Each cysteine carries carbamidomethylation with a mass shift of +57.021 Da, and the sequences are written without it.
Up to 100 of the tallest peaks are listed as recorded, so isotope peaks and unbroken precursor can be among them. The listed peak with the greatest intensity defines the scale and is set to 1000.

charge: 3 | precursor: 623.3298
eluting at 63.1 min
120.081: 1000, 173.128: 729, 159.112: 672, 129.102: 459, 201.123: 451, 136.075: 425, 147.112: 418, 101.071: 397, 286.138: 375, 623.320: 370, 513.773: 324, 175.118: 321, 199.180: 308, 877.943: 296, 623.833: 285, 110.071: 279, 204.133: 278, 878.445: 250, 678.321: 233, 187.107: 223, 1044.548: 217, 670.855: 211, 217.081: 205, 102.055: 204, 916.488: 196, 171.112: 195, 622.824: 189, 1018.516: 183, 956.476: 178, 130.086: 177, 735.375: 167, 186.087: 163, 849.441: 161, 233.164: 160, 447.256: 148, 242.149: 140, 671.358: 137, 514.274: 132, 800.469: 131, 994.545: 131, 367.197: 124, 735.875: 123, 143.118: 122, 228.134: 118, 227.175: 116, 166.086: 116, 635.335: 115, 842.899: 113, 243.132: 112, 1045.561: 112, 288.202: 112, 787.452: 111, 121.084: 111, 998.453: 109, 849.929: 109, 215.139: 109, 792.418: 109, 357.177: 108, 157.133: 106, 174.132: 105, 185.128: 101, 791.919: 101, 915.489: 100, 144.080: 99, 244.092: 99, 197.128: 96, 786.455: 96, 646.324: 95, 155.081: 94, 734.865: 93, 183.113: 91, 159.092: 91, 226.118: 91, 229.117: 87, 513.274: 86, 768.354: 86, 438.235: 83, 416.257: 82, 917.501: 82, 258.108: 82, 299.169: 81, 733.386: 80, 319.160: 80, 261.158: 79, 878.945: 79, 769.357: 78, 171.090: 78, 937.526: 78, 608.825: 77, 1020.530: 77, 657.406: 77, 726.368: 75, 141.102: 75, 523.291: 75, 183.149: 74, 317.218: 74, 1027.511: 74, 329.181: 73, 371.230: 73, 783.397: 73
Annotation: 147.112: y1, 317.218: y3, 159.112: y3++, 800.469: y9, 937.526: y10, 994.545: y11, 635.335: y13++, 670.855: y14++, 735.375: y15++, 791.919: y16++, 849.441: y17++, 877.943: y18++, 171.112: b2, 286.138: b3, 129.102: y1-H2O, 130.086: y1-NH3, 371.230: y4-NH3, 783.397: y16-NH3++, 143.118: a2, 186.087: int(GAG), 242.149: int(LAG), 299.169: int(NLA), 101.071: imm(Q), 110.071: imm(H), 120.081: imm(F), 121.084: imm(F) 13C, 671.358: y14++ 13C, 735.875: y15++ 13C, 792.418: y16++ 13C, 878.445: y18++ 13C, 878.945: y18++ 13C2
Interpretation: IGDLQ[Deamidated]AFQGHGAGNLAGLK
How sure: firm
Runners-up: none close
Modifications: deamidation on Q5
Elemental formula: C82H130N24O26
Share of listed intensity explained: 40%
Bonds covered: 11 of 18
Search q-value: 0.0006
Protein: Amino acid transporter heavy chain SLC3A2 (SLC3A2, P08195)
Location: 227-245
Organism: Homo sapiens
Measured neutral mass: 1866.968 Da
Stretches of unproven order: F7-Q8, G11-A16, G17-L18

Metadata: The sample analysed here came from Homo sapiens. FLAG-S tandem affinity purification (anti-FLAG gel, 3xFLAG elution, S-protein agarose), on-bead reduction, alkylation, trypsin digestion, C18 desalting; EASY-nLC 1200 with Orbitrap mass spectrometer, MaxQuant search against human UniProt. Sample details: material: cells; treatment: bait: FLAG-S-USP46; extract: tandem affinity purification (anti-FLAG then S-protein). Digestion enzyme: trypsin. MS/MS on Q Exactive, fragmentation by HCD.